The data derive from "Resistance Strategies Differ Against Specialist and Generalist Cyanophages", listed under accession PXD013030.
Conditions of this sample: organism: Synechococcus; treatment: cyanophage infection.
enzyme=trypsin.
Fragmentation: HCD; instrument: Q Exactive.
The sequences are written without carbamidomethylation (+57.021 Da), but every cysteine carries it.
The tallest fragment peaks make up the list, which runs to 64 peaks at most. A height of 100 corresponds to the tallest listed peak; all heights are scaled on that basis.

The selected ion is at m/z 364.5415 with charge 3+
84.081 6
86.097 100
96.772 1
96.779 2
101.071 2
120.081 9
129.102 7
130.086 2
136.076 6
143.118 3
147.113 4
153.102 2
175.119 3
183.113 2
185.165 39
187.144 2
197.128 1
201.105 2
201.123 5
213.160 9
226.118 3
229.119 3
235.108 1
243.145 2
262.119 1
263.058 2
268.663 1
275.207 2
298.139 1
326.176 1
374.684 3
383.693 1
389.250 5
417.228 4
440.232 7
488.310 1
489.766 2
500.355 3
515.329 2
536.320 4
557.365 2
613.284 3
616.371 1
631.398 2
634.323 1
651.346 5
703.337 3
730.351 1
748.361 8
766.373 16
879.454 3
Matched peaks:
m/z 147.113: y1 +K
m/z 275.207: y2 +K
m/z 389.250: y3 +N
m/z 536.320: y4 +F
m/z 268.663: y4^2+
m/z 651.346: y5 +D
m/z 326.176: y5^2+
m/z 766.373: y6 +S[Formyl]
m/z 383.693: y6^2+
m/z 879.454: y7 +L
m/z 440.232: y7^2+
m/z 489.766: y8^2+ +V
m/z 213.160: b2 +LV
m/z 129.102: y1-H2O
m/z 130.086: y1-NH3
m/z 634.323: y5-NH3
m/z 748.361: y6-H2O
m/z 374.684: y6-H2O^2+
m/z 185.165: a2
m/z 201.123: LS[Formyl]-CO internal
m/z 229.119: LS[Formyl] internal
m/z 243.145: NK internal
m/z 262.119: FN internal
m/z 84.081: imm K-NH3
m/z 86.097: imm L/I
m/z 120.081: imm F
Candidate sequences: {"LVLS[Formyl]DFNKK": 0.90}
PTMs: formylation on S4
Matched intensity: 82%
Bond coverage: 8 of 8
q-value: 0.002
Order not shown by the fragments: none